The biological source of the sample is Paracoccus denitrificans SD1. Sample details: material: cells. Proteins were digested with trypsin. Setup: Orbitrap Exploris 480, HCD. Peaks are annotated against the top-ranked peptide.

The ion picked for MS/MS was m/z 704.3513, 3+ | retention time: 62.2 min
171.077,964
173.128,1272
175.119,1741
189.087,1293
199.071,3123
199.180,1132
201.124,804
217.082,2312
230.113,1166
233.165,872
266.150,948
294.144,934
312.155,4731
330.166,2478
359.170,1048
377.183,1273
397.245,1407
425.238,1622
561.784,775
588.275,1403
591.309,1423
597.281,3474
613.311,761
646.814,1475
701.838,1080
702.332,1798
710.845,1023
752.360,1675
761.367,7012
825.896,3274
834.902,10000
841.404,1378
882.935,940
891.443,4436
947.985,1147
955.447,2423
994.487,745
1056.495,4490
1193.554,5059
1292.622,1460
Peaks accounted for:
175.119: y1 +R
591.309: y5
841.404: y7 +SY
955.447: y8 +N
1056.495: y9 +T
1193.554: y10 +H
597.281: y10(2+)
1292.622: y11 +V
646.814: y11(2+)
710.845: y12(2+) +Q
761.367: y13(2+) +T
834.902: y14(2+) +F
891.443: y15(2+) +L
947.985: y16(2+) +L
217.082: b2 +ES
330.166: b3 +L
588.275: y10-H2O(2+)
701.838: y12-H2O(2+)
702.332: y12-NH3(2+)
825.896: y14-H2O(2+)
882.935: y15-NH3(2+)
199.071: b2-H2O
312.155: b3-H2O
425.238: b4-H2O
752.360: b13-NH3(2+)
189.087: a2
173.128: int(SL-CO)
201.124: int(SL)
230.113: int(TQ)
359.170: int(FTQ-H2O)
377.183: int(FTQ)
Possible sequences:
* ESLLFTQVHTNSYSSLER (0.99)
PTMs: none | Chemical formula: C92H143N25O32 | Calculated monoisotopic mass: 2110.0331 Da | Precursor error: -0.5 ppm | Explained intensity: 90% | Bonds covered: 12 of 17 | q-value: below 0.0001 | Source protein: Glucose-1-phosphate adenylyltransferase (glgC, A1BAE7) | Location: 338-355 | Precursor neutral mass: 2110.032 Da